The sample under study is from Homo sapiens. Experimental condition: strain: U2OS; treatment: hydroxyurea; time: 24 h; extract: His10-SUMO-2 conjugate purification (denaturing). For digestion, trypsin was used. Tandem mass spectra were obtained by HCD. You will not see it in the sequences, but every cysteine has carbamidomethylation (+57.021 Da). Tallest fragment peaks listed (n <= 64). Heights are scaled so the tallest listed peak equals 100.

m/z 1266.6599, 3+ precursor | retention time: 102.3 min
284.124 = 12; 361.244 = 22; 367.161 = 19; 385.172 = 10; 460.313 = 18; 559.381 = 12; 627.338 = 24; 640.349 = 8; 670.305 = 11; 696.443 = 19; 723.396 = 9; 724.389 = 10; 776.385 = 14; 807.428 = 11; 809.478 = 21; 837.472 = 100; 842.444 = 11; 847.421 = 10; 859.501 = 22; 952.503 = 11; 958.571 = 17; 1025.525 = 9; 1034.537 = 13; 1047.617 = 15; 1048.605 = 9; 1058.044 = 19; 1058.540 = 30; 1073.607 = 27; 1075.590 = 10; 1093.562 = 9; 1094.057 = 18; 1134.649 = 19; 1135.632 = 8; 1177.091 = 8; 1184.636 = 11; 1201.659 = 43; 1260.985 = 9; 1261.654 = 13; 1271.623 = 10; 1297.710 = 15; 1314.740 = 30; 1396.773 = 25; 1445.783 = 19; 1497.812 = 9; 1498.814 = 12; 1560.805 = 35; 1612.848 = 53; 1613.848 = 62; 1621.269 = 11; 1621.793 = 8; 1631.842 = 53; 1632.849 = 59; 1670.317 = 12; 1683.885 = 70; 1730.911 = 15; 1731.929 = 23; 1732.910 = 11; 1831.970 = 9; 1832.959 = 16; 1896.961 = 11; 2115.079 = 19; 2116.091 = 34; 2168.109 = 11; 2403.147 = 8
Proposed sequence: LGRWNPLPLSYVTDAPDATVADMLQDVYHVVTLK (0.99)
Chemical formula: C173H269N43O51S; Calculated mass: 3796.9498 Da; Error: +2.1 ppm; Explained intensity: 86%; Protein match: DNA-binding protein SATB2 (SATB2, Q9UPW6); Location: 120-153; Measured neutral mass: 3796.958 Da
Peaks accounted for:
284.12 → internal DAP
361.24 → y(3)+
385.17 → internal TDAP
460.31 → y(4)+
559.38 → y(5)+
627.34 → b(5)+
640.35 → b(11)-H2O++
696.44 → y(6)+
723.40 → y(12)++
724.39 → b(6)+
807.43 → y(14)-H2O++
809.48 → a(7)+
837.47 → b(7)+
842.44 → b(15)++
859.50 → y(7)+
958.57 → y(8)+
1025.53 → b(19)-H2O++
1034.54 → b(19)++
1047.62 → b(9)+
1058.04 → y(19)++
1058.54 → y(19)++ isotope
1073.61 → y(9)+
1093.56 → y(20)++
1094.06 → y(20)++ isotope
1134.65 → b(10)+
1177.09 → b(22)++
1184.64 → y(10)-NH3+
1201.66 → y(10)+
1260.99 → prec-NH3+++
1297.71 → b(11)+
1314.74 → y(11)+
1396.77 → b(12)+
1445.78 → y(12)+
1497.81 → b(13)+
1498.81 → b(13)+ isotope
1560.81 → y(13)+
1612.85 → b(14)+
1613.85 → y(14)-H2O+
1631.84 → y(14)+
1632.85 → y(14)+ isotope
1683.89 → b(15)+
1730.91 → y(15)+
1731.93 → y(15)+ isotope
1831.97 → y(16)+
1832.96 → y(16)+ isotope
2115.08 → y(19)+
2116.09 → y(19)+ isotope
2168.11 → y(20)-H2O+